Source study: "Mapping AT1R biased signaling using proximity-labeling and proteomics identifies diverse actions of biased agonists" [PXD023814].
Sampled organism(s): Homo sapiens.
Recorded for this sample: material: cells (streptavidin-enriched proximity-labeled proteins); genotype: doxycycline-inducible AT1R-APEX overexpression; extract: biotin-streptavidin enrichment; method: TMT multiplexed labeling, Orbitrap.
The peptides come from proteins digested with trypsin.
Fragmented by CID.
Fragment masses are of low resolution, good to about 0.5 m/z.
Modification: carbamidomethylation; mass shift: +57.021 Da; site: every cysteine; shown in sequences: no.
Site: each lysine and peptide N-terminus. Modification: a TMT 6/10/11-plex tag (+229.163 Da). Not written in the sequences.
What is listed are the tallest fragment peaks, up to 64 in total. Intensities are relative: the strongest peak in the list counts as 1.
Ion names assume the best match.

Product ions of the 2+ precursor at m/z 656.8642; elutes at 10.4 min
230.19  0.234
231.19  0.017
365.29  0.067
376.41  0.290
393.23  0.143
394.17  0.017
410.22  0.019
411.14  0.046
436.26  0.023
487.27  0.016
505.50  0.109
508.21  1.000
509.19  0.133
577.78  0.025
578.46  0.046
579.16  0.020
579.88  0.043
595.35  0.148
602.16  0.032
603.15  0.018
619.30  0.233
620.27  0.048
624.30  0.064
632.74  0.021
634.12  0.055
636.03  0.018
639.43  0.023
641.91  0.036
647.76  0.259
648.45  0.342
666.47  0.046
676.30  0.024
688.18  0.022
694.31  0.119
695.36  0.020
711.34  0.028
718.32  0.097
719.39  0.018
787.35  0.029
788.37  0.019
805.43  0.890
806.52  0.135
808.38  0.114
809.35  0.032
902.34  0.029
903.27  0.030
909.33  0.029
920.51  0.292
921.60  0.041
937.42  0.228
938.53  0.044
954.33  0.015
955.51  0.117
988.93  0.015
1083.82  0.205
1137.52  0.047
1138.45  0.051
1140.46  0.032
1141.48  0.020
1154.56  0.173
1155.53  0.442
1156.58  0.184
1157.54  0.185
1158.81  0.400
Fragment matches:
376.41	y1
619.30	y3
718.32	y4
805.43	y5
920.51	y6
393.23	b1
508.21	b2
595.35	b3
694.31	b4
808.38	b5
937.42	b6
787.35	y5-H2O
676.30	b4-H2O
365.29	a1
909.33	a6
647.76	precursor-H2O^2
394.17	b1 13C
509.19	b2 13C
620.27	y3 13C
695.36	b4 13C
719.39	y4 13C
806.52	y5 13C
809.35	b5 13C
921.60	y6 13C
938.53	b6 13C
Candidate peptides: {"YDSVNEK": "almost certain, 99%"}
Molecular formula: C52[13C]8H95N11[15N]2O19
Mass error: +4.7 ppm
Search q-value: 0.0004
From protein: Protocadherin-7 (PCDH7, O60245)
Taxon: Homo sapiens
Precursor neutral mass: 1311.714 Da
Residues whose order the peaks leave open: none